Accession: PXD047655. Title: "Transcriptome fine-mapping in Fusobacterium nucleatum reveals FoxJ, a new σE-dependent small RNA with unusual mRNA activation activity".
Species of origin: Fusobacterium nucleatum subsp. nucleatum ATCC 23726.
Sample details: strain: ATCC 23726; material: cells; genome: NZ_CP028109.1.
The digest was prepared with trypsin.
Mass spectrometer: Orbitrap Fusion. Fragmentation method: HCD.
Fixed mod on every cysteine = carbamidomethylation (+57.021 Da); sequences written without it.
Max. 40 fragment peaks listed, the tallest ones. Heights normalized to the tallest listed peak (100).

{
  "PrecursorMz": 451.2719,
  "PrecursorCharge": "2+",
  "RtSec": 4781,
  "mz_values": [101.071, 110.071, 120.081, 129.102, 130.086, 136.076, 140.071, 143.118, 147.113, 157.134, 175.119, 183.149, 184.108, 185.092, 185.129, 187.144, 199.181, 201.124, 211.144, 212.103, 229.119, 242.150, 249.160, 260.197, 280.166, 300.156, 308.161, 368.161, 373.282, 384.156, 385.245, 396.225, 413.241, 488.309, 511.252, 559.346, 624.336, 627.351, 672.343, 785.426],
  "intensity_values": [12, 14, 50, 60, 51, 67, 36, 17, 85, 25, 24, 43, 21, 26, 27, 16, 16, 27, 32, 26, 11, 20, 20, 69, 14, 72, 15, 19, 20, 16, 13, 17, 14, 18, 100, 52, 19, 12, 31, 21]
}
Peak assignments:
147.113 → y1 +K
260.197 → y2 +L
373.282 → y3 +I
488.309 → y4 +D
559.346 → y5 +A
129.102 → y1-H2O
130.086 → y1-NH3
212.103 → b2-H2O
396.225 → b4-H2O
511.252 → b5-H2O
624.336 → b6-H2O
101.071 → a1
300.156 → int IAD
413.241 → int IADI
Potential peptides:
- QTIADILK (confident)
Mods: none | Calculated monoisotopic mass: 900.5280 Da | Matched intensity: 49% | Bond coverage: 5 of 7 | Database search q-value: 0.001 | From protein: Cysteine desulfurase (nifS, D5RE20) | Position in protein: 51-58 | Taxon: Fusobacterium nucleatum